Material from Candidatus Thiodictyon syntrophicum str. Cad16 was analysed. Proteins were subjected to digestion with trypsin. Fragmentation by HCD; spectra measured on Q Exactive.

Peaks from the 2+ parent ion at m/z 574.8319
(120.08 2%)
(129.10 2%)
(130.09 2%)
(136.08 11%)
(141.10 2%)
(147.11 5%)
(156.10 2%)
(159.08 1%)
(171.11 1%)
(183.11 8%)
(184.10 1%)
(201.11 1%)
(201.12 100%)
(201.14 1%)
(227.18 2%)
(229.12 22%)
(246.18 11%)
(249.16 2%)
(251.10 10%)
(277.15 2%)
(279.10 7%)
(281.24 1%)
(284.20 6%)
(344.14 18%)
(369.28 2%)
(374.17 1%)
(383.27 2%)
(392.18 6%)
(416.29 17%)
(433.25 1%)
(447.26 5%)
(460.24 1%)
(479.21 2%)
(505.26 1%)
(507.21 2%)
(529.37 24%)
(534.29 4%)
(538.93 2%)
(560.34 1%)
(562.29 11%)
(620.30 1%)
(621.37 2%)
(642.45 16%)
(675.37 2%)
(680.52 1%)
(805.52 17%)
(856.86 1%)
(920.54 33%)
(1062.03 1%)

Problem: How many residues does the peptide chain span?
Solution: Residue count: 10.

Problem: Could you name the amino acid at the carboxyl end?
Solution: K, that is, lysine.

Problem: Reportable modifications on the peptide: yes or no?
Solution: Nope.

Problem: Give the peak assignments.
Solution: y1 at 147.11, y2 at 246.18, y4 at 416.29, y5 at 529.37, y6 at 642.45, y7 at 805.52, y8 at 920.54, b2 at 229.12, b3 at 344.14, b4 at 507.21, b5 at 620.30, y1-H2O at 129.10, y1-NH3 at 130.09, a2 at 201.12, a4 at 479.21, internal LG at 171.11, internal IL at 227.18, internal YI-CO at 249.16, internal DY-CO at 251.10, internal YI at 277.15, internal DY at 279.10, internal ILG at 284.20, internal LGIV at 383.27, internal LDY at 392.18, internal YILG at 447.26, imm(Y) at 136.08

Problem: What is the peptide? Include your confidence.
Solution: {"DLDYILGIVK": "99%"}